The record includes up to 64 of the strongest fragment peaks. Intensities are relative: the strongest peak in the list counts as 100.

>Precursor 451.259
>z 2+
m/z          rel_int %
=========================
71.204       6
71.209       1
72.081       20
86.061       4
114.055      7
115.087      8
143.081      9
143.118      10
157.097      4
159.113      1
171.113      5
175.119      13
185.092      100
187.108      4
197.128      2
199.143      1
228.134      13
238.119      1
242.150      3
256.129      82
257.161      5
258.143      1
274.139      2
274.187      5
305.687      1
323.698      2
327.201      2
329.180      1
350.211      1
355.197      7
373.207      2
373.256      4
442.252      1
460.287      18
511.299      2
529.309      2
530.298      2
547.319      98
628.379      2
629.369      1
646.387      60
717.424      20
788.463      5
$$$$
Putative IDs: {"[+42.0106]-VNVSSVVR": "confident"}
Modified residues: acetylation on the N-terminus; Molecular formula: C38H68N12O13; Matched intensity: 64%; Stretches of unproven order: V1-N2
Matched peaks:
72.081  imm(V)
159.113  internal VS-CO
175.119  y1
187.108  internal VS
199.143  internal VV
228.134  a2
238.119  b2-H2O
256.129  b2
257.161  y2-NH3
274.139  internal VSS
274.187  y2
323.698  y6^2
327.201  a3
355.197  b3
373.207  internal VSSV
373.256  y3
442.252  precursor-H2O^2
460.287  y4
529.309  y5-H2O
530.298  y5-NH3
547.319  y5
628.379  y6-H2O
646.387  y6

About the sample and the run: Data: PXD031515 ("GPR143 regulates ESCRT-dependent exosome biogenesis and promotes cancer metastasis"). Biological source: Homo sapiens. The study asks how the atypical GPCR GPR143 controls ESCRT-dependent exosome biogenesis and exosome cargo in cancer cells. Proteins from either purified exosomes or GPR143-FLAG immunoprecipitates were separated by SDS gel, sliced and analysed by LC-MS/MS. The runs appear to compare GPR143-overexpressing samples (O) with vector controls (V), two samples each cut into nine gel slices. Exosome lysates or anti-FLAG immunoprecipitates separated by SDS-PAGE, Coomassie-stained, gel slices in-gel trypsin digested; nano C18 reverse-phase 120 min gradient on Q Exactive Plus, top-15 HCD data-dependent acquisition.